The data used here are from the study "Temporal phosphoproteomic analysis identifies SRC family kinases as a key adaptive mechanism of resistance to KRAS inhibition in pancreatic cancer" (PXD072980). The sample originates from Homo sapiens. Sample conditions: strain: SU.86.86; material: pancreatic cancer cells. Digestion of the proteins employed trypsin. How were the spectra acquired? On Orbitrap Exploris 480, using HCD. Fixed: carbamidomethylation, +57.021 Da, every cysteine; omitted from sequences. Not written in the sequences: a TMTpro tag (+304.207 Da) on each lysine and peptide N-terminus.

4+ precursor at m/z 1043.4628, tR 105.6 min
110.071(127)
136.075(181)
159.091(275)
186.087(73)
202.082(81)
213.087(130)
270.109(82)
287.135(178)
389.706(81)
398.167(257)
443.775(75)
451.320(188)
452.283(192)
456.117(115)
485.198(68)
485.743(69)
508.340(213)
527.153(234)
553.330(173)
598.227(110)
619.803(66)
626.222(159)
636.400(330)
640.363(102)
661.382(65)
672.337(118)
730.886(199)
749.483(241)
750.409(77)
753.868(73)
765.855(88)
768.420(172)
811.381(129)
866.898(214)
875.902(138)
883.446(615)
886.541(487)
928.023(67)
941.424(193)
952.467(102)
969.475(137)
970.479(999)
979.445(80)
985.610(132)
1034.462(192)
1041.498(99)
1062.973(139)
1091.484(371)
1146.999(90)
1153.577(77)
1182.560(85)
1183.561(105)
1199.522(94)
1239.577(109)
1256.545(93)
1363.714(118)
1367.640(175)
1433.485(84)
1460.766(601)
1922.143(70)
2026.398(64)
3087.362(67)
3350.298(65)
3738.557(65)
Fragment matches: imm H (110.071); imm Y (136.075); imm W (159.091); internal GQ (186.087); internal NS (202.082); internal PD (213.087); internal PDG (270.109); internal PDGQ (398.167); y5²⁺ (443.775); y1 (451.320); b1 (452.283); y2 (508.340); b2 (553.330); y3 (636.400); b3 (640.363); y8²⁺ (672.337); y4 (749.483); b4-H2O (750.409); y9²⁺ (753.868); b4 (768.420); y10²⁺ (811.381); y11-H2O²⁺ (866.898); y11²⁺ (875.902); b5 (883.446); y5 (886.541); y12²⁺ (941.424); b6-H2O (952.467); b6 (970.479); y6 (985.610); y13²⁺ (1034.462); y14²⁺ (1062.973); y15²⁺ (1091.484); y16-H2O²⁺ (1146.999); b8 (1182.560); b8 M+1 (1183.561); y17²⁺ (1199.522); b9 (1239.577); y18²⁺ (1256.545); b10 (1367.640)
Putative IDs: {"FTSQDSPDGQYENSEGGWMEDYDY[+79.9663]VHLQGK": "80%", "FTSQDSPDGQYENSEGGWMEDY[+79.9663]DYVHLQGK": "15%"}
The doubt is over which residue is modified.
Source protein: Breast cancer anti-estrogen resistance protein 1 (BCAR1, P56945); Residues: 643-672; Taxon: Homo sapiens; Observed mass: 4169.822 Da